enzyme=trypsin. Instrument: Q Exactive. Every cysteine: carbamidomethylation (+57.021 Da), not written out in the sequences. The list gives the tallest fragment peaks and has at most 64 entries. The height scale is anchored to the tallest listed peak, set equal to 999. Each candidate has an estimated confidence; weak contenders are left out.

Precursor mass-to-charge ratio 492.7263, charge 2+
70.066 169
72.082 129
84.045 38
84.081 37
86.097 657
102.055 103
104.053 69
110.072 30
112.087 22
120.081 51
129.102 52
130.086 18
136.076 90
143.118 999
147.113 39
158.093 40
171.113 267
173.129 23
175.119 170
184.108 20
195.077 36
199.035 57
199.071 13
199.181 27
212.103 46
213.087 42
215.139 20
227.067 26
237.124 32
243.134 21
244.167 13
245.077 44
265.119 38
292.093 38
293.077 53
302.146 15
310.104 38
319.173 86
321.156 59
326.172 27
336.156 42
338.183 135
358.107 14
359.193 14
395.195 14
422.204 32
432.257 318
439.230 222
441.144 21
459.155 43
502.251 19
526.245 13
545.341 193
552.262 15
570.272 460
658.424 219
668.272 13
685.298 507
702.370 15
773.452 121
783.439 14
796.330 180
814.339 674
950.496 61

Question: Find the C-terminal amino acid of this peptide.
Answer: That is arginine (R).

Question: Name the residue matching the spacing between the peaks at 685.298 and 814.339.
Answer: The spacing of 129.041 matches glutamate (E), whose residue mass is 129.043.

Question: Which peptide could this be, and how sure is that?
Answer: GLEDMTYR (99%)

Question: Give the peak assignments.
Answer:
175.119	y1
338.183	y2
439.230	y3
570.272	y4
685.298	y5
814.339	y6
171.113	b2
158.093	y1-NH3
321.156	y2-NH3
422.204	y3-NH3
552.262	y4-H2O
668.272	y5-NH3
796.330	y6-H2O
143.118	a2
215.139	int(LE-CO)
227.067	int(ED-H2O)
237.124	int(TY-CO)
243.134	int(LE)
245.077	int(ED)
265.119	int(TY)
84.045	imm. E-H2O
86.097	imm. L/I
102.055	imm. E
104.053	imm. M
112.087	imm. R-NH3
136.076	imm. Y

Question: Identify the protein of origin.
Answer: Pyruvate:ferredoxin (Flavodoxin) oxidoreductase (nifJ, A0AAE6IUL6, Treponema phagedenis), residues 730 to 737.

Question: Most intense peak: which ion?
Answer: Assignment for m/z 143.118: a2, i.e. the first 2 residues (GL), charge 1+, minus CO.